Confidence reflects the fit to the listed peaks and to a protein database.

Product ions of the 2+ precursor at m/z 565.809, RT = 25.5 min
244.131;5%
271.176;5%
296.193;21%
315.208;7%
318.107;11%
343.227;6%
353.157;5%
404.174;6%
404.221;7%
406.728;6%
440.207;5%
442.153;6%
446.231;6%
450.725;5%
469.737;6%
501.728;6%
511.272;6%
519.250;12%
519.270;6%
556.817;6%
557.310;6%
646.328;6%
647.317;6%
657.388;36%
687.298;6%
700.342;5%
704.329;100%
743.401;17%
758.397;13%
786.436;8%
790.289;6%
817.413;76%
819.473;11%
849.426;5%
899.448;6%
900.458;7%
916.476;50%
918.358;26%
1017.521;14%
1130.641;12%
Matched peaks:
404.221 → y4
519.250 → y5
647.317 → y6
704.329 → y7
817.413 → y8
916.476 → y9
1017.521 → y10
687.298 → y7-NH3
899.448 → y9-NH3
296.193 → b3-H2O
556.817 → precursor-H2O^2
Rank 1: LTVLGQDASAR
Estimated probability: 0.99
Mods: none | Formula: C47H83N15O17 | Calculated monoisotopic mass: 1129.6091 Da | Matched intensity: 54% | Bonds covered: 7 of 10 | Protein: Heme:hemopexin-binding protein (CCNA_00639, A0A0H3C583) | Location: 116-126 | Organism: Caulobacter vibrioides | Termini: one end was not made by the enzyme

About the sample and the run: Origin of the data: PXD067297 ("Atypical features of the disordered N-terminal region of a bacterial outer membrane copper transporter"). Taxonomy: Caulobacter vibrioides NA1000. Sample details: strain: NA1000; medium: PYE. Cleaved with trypsin. Spectrometer: timsTOF Pro.